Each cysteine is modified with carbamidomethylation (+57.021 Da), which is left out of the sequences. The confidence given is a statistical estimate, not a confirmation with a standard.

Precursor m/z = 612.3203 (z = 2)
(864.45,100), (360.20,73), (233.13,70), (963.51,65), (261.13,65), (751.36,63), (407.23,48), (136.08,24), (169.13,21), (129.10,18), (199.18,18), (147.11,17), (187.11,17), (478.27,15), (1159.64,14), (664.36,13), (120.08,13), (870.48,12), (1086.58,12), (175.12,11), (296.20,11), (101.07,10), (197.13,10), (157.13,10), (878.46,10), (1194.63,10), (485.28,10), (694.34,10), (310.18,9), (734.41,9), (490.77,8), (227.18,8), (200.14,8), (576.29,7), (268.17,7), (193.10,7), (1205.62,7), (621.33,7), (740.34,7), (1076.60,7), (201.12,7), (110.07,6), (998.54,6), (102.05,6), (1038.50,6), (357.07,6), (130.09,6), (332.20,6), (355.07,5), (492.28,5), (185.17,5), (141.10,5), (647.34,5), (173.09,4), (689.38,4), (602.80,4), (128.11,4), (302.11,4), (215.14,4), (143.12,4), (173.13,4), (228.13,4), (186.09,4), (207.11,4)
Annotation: 147.11 = y_1 +K, 310.18 = y_2 +Y, 407.23 = y_3 +P, 478.27 = y_4 +A, 694.34 = y_6 +SE, 751.36 = y_7 +G, 864.45 = y_8 +I, 963.51 = y_9 +V, 1076.60 = y_10 +L, 261.13 = b_2 +M(ox)L, 360.20 = b_3 +V, 129.10 = y_1-H2O, 130.09 = y_1-NH3, 197.13 = b_2-CH4SO, 296.20 = b_3-CH4SO, 233.13 = a_2, 332.20 = a_3, 102.05 = immonium E, 136.08 = immonium Y
Top hit: M(ox)LVIGSEAPYK
How sure: high
Mods: oxidation on M1
Molecular formula: C55H90N12O17S
Error: -0.6 ppm
Measured neutral mass: 1222.626 Da

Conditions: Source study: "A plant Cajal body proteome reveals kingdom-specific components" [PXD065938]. The analysed material came from Nicotiana benthamiana. Experimental condition: material: leaf nuclear fractions and isolated Cajal bodies; extract: fluorescence-activated sorted nuclei and particles, crosslink reversed; method: label-free, Orbitrap Exploris 480, top20 HCD; pooled peak list. Protein cleavage by trypsin. The software merged each recognised isotope cluster into one peak at charge 1.